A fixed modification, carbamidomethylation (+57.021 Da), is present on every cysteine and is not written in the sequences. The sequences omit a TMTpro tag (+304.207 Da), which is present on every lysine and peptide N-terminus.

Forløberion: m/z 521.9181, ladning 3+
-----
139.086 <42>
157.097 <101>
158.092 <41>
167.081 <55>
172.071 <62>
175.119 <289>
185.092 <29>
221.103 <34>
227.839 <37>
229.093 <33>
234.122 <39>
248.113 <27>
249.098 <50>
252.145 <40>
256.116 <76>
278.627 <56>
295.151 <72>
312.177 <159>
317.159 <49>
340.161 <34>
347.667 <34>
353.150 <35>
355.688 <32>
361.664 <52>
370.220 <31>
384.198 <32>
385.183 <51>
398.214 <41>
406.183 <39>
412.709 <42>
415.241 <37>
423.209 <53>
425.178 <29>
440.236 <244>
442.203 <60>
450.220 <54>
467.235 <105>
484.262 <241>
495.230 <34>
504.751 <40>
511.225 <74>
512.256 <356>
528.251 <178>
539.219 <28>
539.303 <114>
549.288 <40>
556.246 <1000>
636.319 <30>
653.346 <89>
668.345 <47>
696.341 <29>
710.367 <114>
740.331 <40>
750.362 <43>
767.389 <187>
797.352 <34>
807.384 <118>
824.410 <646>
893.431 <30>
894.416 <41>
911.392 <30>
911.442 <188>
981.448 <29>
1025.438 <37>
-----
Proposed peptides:
  GNPS(+79.97)GGGNVQHR: very high, 99%
Chemical formula: C54[13C]7H100N21[15N]2O23P
Cleavages seen: 8 of 11
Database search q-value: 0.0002
From protein: RNA-binding protein EWS (EWSR1, Q01844)
Taxon: Homo sapiens
Precursor neutral mass: 1562.732 Da
Residues the ladder does not order: G1-S4
Identified fragments: 175.119 [y1], 312.177 [y2], 440.236 [y3], 539.303 [y4], 653.346 [y5], 710.367 [y6], 355.688 [y6 2+], 767.389 [y7], 384.198 [y7 2+], 824.410 [y8], 412.709 [y8 2+], 740.331 [b4], 797.352 [b5], 911.392 [b7], 1025.438 [b8], 158.092 [y1-NH3], 295.151 [y2-NH3], 423.209 [y3-NH3], 636.319 [y5-NH3], 750.362 [y7-NH3], 807.384 [y8-NH3], 893.431 [y9-H3PO4], 172.071 [int GN], 229.093 [int GGN]

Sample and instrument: The sample was sourced from Homo sapiens. Sample details: method: TMTpro 18-plex, Orbitrap HCD MS2. The sample was digested using trypsin. Fragment ions were generated by HCD.